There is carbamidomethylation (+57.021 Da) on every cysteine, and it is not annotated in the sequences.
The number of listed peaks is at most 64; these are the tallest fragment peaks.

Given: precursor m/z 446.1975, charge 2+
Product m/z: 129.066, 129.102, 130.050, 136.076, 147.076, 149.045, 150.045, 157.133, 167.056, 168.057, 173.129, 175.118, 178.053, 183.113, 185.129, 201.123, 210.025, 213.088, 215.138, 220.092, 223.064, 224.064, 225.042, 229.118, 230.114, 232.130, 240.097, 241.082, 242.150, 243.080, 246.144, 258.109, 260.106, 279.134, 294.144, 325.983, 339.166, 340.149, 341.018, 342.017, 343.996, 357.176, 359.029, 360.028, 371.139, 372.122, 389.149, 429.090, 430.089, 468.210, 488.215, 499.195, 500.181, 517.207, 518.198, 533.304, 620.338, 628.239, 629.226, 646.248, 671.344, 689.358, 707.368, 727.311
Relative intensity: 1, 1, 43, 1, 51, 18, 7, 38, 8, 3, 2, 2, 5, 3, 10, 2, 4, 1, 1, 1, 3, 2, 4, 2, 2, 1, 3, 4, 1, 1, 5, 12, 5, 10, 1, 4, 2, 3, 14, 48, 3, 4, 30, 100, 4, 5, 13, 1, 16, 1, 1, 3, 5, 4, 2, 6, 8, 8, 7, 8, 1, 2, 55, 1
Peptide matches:
#1 QEMQEVQ [confident]
Modified residues: none | Calculated mass: 890.3804 Da | Error: +0.1 ppm | Share of listed intensity explained: 30% | Backbone bonds with an ion: 5 of 6 | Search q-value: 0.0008 | From protein: Heterogeneous nuclear ribonucleoproteins A2/B1 (HNRNPA2B1, P22626) | Protein's organism: Homo sapiens | Observed mass: 890.380 Da | Stretches of unproven order: Q1-E2
Peak assignments:
* 147.08 = y1
* 130.05 = y1-NH3
* 389.15 = b3
* 258.11 = b2
* 646.25 = b5
* 628.24 = b5-H2O
* 629.23 = b5-NH3
* 500.18 = b4-NH3
* 372.12 = b3-NH3
* 246.14 = y2
* 241.08 = b2-NH3
* 517.21 = b4
* 371.14 = b3-H2O
* 357.18 = y3-H2O
* 499.20 = b4-H2O
* 240.10 = b2-H2O
* 229.12 = y2-NH3
* 230.11 = a2
* 727.31 = b6-H2O
* 129.07 = y1-H2O
* 488.22 = internal-MQEV

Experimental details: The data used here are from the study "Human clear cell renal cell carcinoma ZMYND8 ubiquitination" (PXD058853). Species: Homo sapiens. Sample details: strain: HEK293T; material: cell lysate immunoprecipitate; genotype: overexpression of tagged ZMYND8, ubiquitin and SPOP. The proteins were cleaved with trypsin. MS instrument: LTQ Orbitrap Elite. Fragments with a clear isotope pattern were recalculated as singly charged ions.